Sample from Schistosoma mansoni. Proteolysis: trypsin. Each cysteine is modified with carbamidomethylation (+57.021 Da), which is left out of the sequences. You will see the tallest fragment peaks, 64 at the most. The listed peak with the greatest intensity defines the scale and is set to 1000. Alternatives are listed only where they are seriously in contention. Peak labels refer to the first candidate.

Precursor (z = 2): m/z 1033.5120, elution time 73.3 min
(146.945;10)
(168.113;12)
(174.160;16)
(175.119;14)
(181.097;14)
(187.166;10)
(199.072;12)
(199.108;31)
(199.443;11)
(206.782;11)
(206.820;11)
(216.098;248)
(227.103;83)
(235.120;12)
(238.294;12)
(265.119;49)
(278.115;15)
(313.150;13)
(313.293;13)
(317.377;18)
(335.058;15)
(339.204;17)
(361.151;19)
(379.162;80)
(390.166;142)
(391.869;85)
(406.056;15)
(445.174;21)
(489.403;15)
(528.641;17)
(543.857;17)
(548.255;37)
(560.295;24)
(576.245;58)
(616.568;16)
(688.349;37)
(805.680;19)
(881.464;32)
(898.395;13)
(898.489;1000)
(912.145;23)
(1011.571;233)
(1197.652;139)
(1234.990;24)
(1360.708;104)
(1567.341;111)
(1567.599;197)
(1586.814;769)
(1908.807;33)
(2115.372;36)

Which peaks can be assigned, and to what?
175.12 -> y1; 560.30 -> y4; 688.35 -> y5; 898.49 -> y7; 1011.57 -> y8; 1197.65 -> y9; 1360.71 -> y10; 1586.81 -> y12; 216.10 -> b2; 379.16 -> b3; 881.46 -> y7-NH3; 199.07 -> b2-NH3; 361.15 -> b3-H2O; 181.10 -> internal-TP-H2O; 199.11 -> internal-TP; 227.10 -> internal-PE; 265.12 -> internal-YT; 278.12 -> internal-NY; 339.20 -> internal-PIQ; 390.17 -> internal-PEY; 576.25 -> internal-PEYW

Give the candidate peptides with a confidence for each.
TNYTPEYWIPIQWAQR
Posterior probability: 0.99

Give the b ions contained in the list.
b2 and b3.